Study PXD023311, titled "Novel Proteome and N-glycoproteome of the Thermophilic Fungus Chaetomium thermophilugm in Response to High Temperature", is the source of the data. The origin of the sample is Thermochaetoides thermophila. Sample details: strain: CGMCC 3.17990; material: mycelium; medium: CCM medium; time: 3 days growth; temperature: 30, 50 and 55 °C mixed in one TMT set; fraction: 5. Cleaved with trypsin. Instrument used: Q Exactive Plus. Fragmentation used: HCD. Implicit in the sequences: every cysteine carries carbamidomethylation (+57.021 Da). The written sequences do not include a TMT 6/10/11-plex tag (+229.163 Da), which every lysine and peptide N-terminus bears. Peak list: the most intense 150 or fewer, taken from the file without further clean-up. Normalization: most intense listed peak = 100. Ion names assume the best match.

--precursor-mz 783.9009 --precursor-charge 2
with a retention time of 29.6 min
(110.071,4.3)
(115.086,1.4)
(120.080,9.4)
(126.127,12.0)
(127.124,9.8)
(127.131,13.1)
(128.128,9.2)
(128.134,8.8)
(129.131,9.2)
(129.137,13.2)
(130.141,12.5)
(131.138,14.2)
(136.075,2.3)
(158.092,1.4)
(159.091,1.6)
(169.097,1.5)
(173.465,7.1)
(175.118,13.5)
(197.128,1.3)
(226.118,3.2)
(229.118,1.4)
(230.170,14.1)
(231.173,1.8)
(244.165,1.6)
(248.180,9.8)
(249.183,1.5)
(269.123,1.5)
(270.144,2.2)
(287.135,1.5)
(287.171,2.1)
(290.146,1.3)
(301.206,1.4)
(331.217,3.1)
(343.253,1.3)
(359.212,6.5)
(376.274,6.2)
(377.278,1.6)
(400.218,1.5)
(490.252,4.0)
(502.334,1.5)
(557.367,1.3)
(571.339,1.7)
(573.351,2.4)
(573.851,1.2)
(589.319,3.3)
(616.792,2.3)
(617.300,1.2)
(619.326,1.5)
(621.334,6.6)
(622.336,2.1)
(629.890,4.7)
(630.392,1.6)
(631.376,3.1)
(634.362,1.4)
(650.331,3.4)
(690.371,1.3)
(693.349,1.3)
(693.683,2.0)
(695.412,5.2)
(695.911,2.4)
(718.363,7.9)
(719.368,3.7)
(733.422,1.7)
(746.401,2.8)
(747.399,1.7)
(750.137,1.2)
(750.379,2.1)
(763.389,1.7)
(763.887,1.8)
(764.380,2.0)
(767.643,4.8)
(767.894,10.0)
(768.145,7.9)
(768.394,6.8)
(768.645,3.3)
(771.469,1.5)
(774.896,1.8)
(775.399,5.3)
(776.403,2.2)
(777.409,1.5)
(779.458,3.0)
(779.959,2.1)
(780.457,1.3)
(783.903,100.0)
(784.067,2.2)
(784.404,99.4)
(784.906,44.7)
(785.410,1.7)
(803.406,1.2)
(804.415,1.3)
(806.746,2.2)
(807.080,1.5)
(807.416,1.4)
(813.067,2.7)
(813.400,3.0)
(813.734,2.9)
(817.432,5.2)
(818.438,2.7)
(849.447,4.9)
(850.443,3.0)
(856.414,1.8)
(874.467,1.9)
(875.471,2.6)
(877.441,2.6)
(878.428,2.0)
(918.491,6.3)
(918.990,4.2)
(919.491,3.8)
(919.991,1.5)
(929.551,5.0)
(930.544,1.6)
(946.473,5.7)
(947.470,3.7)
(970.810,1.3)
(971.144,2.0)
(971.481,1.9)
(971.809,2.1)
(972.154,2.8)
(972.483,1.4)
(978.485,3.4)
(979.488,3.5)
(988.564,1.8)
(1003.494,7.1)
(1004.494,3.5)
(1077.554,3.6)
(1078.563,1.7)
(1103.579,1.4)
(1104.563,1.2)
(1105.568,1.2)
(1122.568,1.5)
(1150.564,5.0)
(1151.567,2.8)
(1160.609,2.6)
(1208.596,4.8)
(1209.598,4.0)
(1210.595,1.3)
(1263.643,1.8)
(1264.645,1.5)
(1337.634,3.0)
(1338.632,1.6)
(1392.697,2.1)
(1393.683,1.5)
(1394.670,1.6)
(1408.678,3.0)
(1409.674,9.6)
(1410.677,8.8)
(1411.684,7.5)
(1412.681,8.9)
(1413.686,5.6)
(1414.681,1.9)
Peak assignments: 175.118 y1, 621.334 y5, 750.379 y6, 849.447 y7, 978.485 y8, 1077.554 y9, 1208.596 y10, 359.212 b1, 490.252 b2, 589.319 b3, 718.363 b4, 817.432 b5, 946.473 b6, 1003.494 b7, 1150.564 b8, 1263.643 b9, 1392.697 b10, 158.092 y1-NH3, 287.135 y2-NH3, 400.218 y3-NH3, 331.217 a1, 690.371 a4, 1122.568 a8, 774.896 p-H2O^2, 783.903 p^2, 120.080 imm F, 230.170 intact tag, 126.127 reporter ion, 127.124 reporter ion, 127.131 reporter ion, 128.128 reporter ion, 128.134 reporter ion, 129.131 reporter ion, 129.137 reporter ion, 130.141 reporter ion, 131.138 reporter ion, 231.173 intact tag 13C, 622.336 y5 13C, 719.368 b4 13C, 784.404 p^2 13C, 784.906 p^2 13C2, 785.410 p^2 13C3, 818.438 b5 13C, 850.443 y7 13C, 947.470 b6 13C, 979.488 y8 13C, 1004.494 b7 13C, 1078.563 y9 13C, 1151.567 b8 13C, 1209.598 y10 13C, 1210.595 y10 13C2, 1264.645 b9 13C
Leading candidate: EMVEVEGFLER 99%
Molecular formula: C66[13C]4H112N15[15N]O22S | Explained intensity: 64% | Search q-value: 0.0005 | Observed mass: 1565.787 Da